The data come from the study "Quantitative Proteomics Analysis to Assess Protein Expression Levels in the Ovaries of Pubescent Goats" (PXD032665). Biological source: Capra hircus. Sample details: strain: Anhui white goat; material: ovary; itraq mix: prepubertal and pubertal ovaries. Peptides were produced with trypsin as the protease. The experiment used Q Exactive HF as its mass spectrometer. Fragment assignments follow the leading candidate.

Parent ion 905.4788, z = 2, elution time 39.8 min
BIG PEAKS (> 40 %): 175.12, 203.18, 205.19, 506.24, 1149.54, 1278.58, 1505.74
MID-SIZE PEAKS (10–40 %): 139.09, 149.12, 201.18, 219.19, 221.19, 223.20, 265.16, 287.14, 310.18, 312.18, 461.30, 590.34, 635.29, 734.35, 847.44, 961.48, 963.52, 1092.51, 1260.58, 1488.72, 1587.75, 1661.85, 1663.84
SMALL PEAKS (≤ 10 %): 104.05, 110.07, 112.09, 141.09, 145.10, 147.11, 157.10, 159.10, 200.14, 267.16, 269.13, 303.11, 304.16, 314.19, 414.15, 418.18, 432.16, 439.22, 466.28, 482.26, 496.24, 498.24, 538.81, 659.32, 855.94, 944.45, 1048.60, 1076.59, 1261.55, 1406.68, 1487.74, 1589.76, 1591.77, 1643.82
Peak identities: [(104.05, "imm(M)"), (112.09, "imm(R-17)"), (175.12, "y1"), (287.14, "y2-17"), (303.11, "internal GMN"), (304.16, "y2"), (418.18, "y3-17"), (432.16, "internal EGMN"), (482.26, "b6(2+)"), (506.24, "y4"), (538.81, "b7(2+)"), (635.29, "y5"), (734.35, "y6"), (847.44, "y7"), (855.94, "y12(2+)"), (944.45, "y8-17"), (961.48, "y8"), (963.52, "b6"), (1092.51, "y9"), (1149.54, "y10"), (1260.58, "y11-18"), (1261.55, "y11-17"), (1278.58, "y11")]
Call: VK[iTRAQ8plex]EGMNIVEAMER
Probability: 99%
Runners-up: none found
Chemical formula: C69[13C]7H132N21[15N]O24S2 | Theoretical neutral mass: 1808.9431 Da | Error: -0.1 ppm | Bond coverage: 11 of 12 | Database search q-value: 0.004 | Measured neutral mass: 1808.943 Da | Order not shown by the fragments: A10-M11